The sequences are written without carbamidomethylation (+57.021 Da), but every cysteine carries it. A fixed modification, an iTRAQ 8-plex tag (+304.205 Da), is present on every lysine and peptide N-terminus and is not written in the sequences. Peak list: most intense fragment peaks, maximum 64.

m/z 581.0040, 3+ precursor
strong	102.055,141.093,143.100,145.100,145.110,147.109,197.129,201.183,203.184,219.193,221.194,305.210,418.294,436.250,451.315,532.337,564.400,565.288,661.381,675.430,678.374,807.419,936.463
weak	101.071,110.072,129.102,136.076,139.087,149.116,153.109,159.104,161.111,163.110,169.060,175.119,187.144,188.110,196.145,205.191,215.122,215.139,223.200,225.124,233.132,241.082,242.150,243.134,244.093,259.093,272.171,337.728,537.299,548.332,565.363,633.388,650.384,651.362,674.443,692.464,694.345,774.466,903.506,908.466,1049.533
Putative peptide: MELQ[Deamidated]EIQLK (0.50) or MEIQ[Deamidated]EIQLK (0.50)
Interpreted peaks for the leading candidate: [(451.315, "y1"), (565.288, "b2"), (936.463, "b5"), (807.419, "b4"), (678.374, "b3"), (564.400, "y2"), (102.055, "imm. E"), (436.250, "b1"), (305.210, "tag ion"), (675.430, "y3-NH3"), (101.071, "imm. Q"), (692.464, "y3"), (537.299, "a2"), (650.384, "a3"), (908.466, "a5"), (1049.533, "b6"), (674.443, "y3-H2O")]

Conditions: The sample is from Homo sapiens. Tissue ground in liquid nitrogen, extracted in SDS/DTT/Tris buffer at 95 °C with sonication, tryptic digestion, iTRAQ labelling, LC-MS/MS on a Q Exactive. Proteins were proteolysed with trypsin. Which instrument? Q Exactive.